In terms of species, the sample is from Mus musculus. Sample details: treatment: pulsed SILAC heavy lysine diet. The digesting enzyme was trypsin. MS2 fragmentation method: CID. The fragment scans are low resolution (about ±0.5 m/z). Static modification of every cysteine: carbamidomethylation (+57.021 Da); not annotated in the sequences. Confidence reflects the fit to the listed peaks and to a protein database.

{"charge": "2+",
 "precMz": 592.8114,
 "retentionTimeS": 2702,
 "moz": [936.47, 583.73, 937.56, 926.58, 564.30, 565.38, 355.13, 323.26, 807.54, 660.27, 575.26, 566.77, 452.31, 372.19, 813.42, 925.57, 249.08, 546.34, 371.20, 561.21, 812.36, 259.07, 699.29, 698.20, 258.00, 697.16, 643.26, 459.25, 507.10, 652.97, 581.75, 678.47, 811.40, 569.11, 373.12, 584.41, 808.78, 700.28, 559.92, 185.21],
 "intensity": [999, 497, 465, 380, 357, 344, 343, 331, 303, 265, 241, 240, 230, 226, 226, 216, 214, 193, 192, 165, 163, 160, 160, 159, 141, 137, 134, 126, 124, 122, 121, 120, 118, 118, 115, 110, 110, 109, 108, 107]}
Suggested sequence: TM(+15.99)EEILEGLK(+6.02)
How sure: confident, 99%
Monoisotopic mass: 1183.6102 Da
Precursor error: -1.6 ppm
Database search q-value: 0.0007
Precursor neutral mass: 1183.608 Da
Residues the ladder does not order: T1-M2, G8-K10
What each peak is: 323.26 -> y3 | 452.31 -> y4 | 565.38 -> y5 | 678.47 -> y6 | 807.54 -> y7 | 936.47 -> y8 | 249.08 -> b2 | 507.10 -> b4 | 583.73 -> prec-H2O^2+ | 937.56 -> y8 iso1